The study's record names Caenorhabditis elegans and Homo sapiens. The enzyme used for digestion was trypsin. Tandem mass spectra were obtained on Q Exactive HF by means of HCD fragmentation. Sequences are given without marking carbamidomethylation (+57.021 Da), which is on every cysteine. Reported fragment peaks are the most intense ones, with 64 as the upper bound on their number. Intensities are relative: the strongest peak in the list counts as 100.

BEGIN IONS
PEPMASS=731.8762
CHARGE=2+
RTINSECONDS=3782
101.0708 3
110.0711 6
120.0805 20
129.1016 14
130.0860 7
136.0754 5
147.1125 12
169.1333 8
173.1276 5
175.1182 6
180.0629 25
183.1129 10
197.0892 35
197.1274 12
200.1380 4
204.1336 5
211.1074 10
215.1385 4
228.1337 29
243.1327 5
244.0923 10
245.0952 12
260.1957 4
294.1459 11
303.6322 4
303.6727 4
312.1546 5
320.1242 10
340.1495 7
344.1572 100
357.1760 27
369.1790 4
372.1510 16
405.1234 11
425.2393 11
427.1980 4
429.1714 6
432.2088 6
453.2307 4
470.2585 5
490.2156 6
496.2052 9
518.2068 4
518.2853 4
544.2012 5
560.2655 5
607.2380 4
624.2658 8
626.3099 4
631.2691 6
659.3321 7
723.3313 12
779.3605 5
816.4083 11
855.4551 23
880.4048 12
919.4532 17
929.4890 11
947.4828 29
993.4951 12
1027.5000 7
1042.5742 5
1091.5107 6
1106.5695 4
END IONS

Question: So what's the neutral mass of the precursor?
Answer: 1461.738 Da, obtained as 2 × (m/z − 1.00728).

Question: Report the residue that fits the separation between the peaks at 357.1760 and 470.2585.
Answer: Taking the difference yields 113.0825, in agreement with leucine or isoleucine (L/I), residue mass 113.0841.

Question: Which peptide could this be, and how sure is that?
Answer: LNELLTNM(+15.99)EELK (prob. 0.99)

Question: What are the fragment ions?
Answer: y1 = 147.1125; y2 = 260.1957; y4 = 518.2853; y6 = 779.3605; y7 = 880.4048; y8 = 993.4951; y9 = 1106.5695; b2 = 228.1337; b3 = 357.1760; b4 = 470.2585; y1-H2O = 129.1016; y1-NH3 = 130.0860; y7-CH4SO = 816.4083; y8-CH4SO = 929.4890; y9-CH4SO = 1042.5742; b2-NH3 = 211.1074; b3-NH3 = 340.1495; b4-NH3 = 453.2307; a2 = 200.1380

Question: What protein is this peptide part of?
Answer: Regulator of microtubule dynamics protein 2 (RMDN2, Q96LZ7, Homo sapiens), residues 79 to 90.

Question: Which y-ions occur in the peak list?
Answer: y1, y2, y4, y6, y7, y8 and y9.

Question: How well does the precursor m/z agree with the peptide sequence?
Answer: Computed m/z 731.8765, giving -0.4 ppm error.

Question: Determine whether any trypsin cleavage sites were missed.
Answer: Missed cleavages: none.